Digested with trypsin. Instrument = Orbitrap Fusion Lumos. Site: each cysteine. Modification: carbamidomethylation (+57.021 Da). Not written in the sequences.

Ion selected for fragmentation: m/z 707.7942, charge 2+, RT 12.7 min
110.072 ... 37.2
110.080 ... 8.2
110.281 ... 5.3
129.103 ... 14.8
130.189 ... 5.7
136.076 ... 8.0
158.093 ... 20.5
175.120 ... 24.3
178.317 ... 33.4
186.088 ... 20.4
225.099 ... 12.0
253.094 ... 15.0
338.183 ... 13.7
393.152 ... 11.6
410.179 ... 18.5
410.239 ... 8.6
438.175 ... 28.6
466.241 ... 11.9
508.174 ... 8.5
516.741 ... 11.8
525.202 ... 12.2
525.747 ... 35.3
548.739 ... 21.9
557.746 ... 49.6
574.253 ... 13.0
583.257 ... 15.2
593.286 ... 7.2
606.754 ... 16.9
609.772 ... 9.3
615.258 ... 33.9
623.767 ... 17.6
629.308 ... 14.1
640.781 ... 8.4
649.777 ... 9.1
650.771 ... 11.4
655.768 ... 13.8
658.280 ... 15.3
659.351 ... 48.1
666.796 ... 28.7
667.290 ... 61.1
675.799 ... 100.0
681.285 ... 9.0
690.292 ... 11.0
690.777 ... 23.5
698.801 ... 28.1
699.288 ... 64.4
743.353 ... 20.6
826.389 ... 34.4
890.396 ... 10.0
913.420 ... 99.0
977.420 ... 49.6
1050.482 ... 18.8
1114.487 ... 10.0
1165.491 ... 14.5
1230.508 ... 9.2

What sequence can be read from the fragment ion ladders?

The precursor, m/z 707.7942 with charge state 2+, has neutral mass 1413.574 Da.

y-ion ladder, read starting at the C-terminus, from H2O plus a proton (19.018):
y1 175.120: +156.102 = R
y2 338.183: +163.063 = Y
y3 466.241: +128.058 = Q
y4 629.308: +163.067 = Y
y5 743.353: +114.045 = N
y6 890.396: +147.043 = M(+15.99)
y7 977.420: +87.024 = S
y8 1114.487: +137.067 = H
Interval from the last y ion to the full peptide (MH+): 300.09 = an unassigned stretch

b ladder as read from the N-terminus, with a proton (1.007) as the base:
b2 186.088: +185.081 = a mass that would fit A + N, or G + Q
b4 438.175: +252.087 = a mass that would fit D + H
b5 525.202: +87.027 = S

b 186.088 plus y 1114.487 differs from the neutral mass plus two protons by 115.01 = D

Combined: {185.081}DHSM(ox)NYQYR. These steps give only the mass of each gap.

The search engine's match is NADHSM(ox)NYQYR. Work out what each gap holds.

- NA: calculated 185.080, observed 185.081
Calculated mass 1413.573 Da; observed 1413.574 Da.

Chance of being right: 0.99
Fragment matches: imm(H) at 110.072, imm(Y) at 136.076, a2 at 158.093, y1 at 175.120, b2 at 186.088, y2 at 338.183, a4 at 410.179, b4 at 438.175, y3 at 466.241, b5-17 at 508.174, b5 at 525.202, y8-64^2 at 525.747, y8-18^2 at 548.739, y8^2 at 557.746, y9-64^2 at 583.257, y9-17^2 at 606.754, y9^2 at 615.258, y4 at 629.308, y10^2 at 650.771, prec-64^2 at 675.799, prec-18^2 at 698.801, prec-17^2 at 699.288, y5 at 743.353, y6-64 at 826.389, y6 at 890.396, y7-64 at 913.420, y7 at 977.420, y8-64 at 1050.482, y8 at 1114.487